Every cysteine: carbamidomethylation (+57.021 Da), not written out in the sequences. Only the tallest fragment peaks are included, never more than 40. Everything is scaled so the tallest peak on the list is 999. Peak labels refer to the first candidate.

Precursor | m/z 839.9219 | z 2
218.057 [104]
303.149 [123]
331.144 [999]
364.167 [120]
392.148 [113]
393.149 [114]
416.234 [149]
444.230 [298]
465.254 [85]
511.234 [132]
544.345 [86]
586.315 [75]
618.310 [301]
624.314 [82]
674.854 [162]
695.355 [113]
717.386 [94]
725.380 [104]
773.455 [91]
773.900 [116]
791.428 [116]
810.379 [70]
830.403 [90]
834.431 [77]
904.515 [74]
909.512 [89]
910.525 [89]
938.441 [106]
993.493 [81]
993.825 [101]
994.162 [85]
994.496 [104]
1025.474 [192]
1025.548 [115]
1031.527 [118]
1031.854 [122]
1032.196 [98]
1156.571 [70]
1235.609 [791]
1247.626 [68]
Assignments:
y3 +CGK 364.167
y4 +F 511.234
y5 +L 624.314
y6 +A 695.355
y7 +D 810.379
y8 +Q 938.441
y9 +S 1025.474
y11 +PL 1235.609
y11^2 618.310
y12^2 +L 674.854
b2 +CG 218.057
b3 +L 331.144
b4 +L 444.230
a3 303.149
a4 416.234
ID: CGLLPLSQDALFCGK 0.99
Formula: C73H119N19O22S2; Calculated monoisotopic mass: 1677.8218 Da; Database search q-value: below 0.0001; Neutral mass: 1677.829 Da

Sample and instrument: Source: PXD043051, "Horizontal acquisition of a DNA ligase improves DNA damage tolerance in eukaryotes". Sample organism: Adineta vaga. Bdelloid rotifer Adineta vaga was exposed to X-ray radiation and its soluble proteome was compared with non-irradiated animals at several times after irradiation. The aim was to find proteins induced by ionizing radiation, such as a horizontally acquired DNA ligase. Sample conditions: material: whole animal soluble protein extract. Protease: trypsin. Spectrometer: timsTOF Pro.